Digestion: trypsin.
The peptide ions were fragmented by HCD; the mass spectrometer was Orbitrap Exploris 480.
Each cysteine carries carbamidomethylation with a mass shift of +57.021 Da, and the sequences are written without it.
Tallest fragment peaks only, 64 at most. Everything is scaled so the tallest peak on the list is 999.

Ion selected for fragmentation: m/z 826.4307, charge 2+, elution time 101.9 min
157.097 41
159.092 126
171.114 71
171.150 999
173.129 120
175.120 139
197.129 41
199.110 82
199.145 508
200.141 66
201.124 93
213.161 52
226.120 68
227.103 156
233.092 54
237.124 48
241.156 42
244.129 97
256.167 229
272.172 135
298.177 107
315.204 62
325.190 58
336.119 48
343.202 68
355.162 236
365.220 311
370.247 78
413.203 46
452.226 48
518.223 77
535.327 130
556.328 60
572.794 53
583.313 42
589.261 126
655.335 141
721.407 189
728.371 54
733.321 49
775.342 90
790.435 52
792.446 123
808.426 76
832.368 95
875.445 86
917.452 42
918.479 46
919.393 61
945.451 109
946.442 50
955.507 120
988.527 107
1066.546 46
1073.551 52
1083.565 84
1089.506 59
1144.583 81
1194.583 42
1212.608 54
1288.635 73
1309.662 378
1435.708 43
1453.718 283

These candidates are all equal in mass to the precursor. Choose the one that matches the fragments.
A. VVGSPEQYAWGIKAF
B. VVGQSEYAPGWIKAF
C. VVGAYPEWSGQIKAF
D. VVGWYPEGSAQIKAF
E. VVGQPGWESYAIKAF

Option: A; peptide: VVGSPEQYAWGIKAF.

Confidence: 99%
Annotated peaks: int. VG (157.097); imm. W (159.092); int. GI (171.114); a2 (171.150); int. PE-CO (199.110); b2 (199.145); int. KA (200.141); int. VGS-H2O (226.120); int. PE (227.103); y2 (237.124); int. VGS (244.129); b3 (256.167); a4 (315.204); b4-H2O (325.190); b4 (343.202); int. PEQ (355.162); y3 (365.220); int. GIKA (370.247); int. PEQY (518.223); y5 (535.327); int. PEQYA (589.261); y11²⁺ (655.335); y6 (721.407); int. PEQYAW (775.342); y7 (792.446); y8 (955.507); y9-NH3 (1066.546); y9 (1083.565); y10 (1212.608); y11 (1309.662); y13-H2O (1435.708); y13 (1453.718)